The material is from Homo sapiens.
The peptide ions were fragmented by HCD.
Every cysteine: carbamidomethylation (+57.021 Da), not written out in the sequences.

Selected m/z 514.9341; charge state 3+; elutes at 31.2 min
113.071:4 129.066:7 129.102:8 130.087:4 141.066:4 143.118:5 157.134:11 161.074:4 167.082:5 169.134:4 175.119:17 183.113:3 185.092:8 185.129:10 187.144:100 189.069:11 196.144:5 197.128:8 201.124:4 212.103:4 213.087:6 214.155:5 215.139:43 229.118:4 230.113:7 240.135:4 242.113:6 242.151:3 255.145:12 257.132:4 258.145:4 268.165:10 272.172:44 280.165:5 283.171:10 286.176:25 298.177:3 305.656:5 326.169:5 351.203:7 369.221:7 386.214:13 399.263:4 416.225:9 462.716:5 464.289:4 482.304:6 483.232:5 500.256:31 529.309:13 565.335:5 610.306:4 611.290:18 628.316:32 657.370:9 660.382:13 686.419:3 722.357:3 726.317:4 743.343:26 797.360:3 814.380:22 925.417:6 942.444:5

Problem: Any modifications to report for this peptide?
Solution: The answer is no.

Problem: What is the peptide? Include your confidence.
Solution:
  TLALTTQADQNNPR, 99%

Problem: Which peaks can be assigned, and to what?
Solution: 187.144 is a2, 272.172 is y2, 215.139 is b2, 628.316 is y5, 500.256 is y4, 743.343 is y6, 286.176 is b3, 814.380 is y7, 611.290 is y5-NH3, 175.119 is y1, 386.214 is y3, 255.145 is y2-NH3, 157.134 is internal-LA-CO, 185.129 is internal-LA, 268.165 is b3-H2O, 197.128 is b2-H2O, 230.113 is internal-TQ, 925.417 is y8-NH3, 462.716 is y8-H2O^2, 483.232 is y4-NH3, 942.444 is y8, 212.103 is internal-NP, 726.317 is y6-NH3, 399.263 is b4, 797.360 is y7-NH3

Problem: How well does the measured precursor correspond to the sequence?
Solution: The theoretical m/z is 514.9339, which gives an error of +0.4 ppm.

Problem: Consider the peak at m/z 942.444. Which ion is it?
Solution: That peak, m/z 942.444, is y8: the last 8 residues (QADQNNPR), charge 1+.